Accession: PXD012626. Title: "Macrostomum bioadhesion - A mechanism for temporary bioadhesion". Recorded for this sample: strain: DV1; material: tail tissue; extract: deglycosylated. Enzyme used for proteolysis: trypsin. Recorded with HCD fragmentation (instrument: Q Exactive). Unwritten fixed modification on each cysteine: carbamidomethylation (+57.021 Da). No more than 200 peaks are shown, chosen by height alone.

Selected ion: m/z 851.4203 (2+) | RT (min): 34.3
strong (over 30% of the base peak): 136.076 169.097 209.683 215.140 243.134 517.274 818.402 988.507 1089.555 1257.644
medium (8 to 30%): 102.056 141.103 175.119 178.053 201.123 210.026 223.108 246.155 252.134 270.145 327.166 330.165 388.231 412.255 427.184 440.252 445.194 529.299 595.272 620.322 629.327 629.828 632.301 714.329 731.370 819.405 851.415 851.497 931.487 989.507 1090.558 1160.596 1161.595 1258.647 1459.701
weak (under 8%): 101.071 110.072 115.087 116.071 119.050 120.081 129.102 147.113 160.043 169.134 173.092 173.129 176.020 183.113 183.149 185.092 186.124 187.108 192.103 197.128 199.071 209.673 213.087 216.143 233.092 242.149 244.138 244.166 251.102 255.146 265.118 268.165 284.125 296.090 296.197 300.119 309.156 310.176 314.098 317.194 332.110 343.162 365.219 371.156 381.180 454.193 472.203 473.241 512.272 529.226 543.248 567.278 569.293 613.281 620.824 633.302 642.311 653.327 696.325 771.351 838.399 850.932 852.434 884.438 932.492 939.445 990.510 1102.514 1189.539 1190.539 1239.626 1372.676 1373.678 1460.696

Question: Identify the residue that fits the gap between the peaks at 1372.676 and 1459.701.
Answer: Here the gap is 87.025, a match for serine (S) with its residue mass of 87.032.

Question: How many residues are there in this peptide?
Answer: It contains 17 residues.

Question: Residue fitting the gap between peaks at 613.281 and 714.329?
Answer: That is a gap of 101.048, so it matches threonine (T) (residue mass 101.048).

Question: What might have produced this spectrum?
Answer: LESDPATGISVDEAAAR (prob. 99%)

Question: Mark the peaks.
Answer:
818.402  y(8)
243.134  b(2)
988.507  y(10)
1257.644  y(13)
215.140  a(2)
1089.555  y(11)
517.274  y(5)
169.097  int(PA)
1258.647  y(13)+i
629.327  y(13)^2
1160.596  y(12)
931.487  y(9)
632.301  y(6)
270.145  int(PAT)
620.322  y(13)-H2O^2
141.103  int(PA-CO)
175.119  y(1)
445.194  b(4)
989.507  y(10)+i
388.231  y(4)
819.405  y(8)+i
731.370  y(7)
851.415  precursor^2
1090.558  y(11)+i
440.252  int(PATGI)
327.166  int(PATG)
427.184  b(4)-H2O
330.165  b(3)
252.134  int(PAT-H2O)
1459.701  y(15)
1161.595  y(12)+i
629.828  y(13)^2+i
246.155  y(2)
714.329  b(7)
595.272  b(6)-H2O
201.123  int(IS)
102.056  Imm-E
620.824  y(13)-H2O^2+i
613.281  b(6)
332.110  int(ESD)
317.194  y(3)
771.351  b(8)
1239.626  y(13)-H2O
371.156  int(SDPA)
300.119  int(SDP)
314.098  int(ESD-H2O)
213.087  int(DP)
1460.696  y(15)+i
633.302  y(6)+i
284.125  int(DPA)
696.325  b(7)-H2O
185.092  int(DP-CO)
932.492  y(9)+i
343.162  int(EAAA)
990.510  y(10)+2i
1372.676  y(14)
187.108  int(SV)
173.092  int(AT)
884.438  b(9)
1373.678  y(14)+i
183.113  int(IS-H2O)
173.129  int(IS-CO)
216.143  a(2)+i
244.138  b(2)+i